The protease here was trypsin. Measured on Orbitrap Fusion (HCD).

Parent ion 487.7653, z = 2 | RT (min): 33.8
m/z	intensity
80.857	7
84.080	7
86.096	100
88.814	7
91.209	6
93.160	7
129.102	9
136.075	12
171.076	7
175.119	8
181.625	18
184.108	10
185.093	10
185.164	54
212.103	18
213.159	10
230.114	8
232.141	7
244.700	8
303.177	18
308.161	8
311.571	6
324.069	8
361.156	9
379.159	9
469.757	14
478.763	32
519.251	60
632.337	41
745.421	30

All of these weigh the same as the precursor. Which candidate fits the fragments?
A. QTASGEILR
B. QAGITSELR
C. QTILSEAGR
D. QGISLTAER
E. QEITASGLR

C
Matched b and y ions stand at 3 for A, 1 for B, 7 for C, 1 for D and 1 for E.

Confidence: 0.99
Peak assignments: 86.096 is immonium L/I, 175.119 is y1, 212.103 is b2-18, 230.114 is b2, 232.141 is y2, 303.177 is y3, 308.161 is y6-17^2, 478.763 is parent-18^2, 519.251 is y5, 632.337 is y6, 745.421 is y7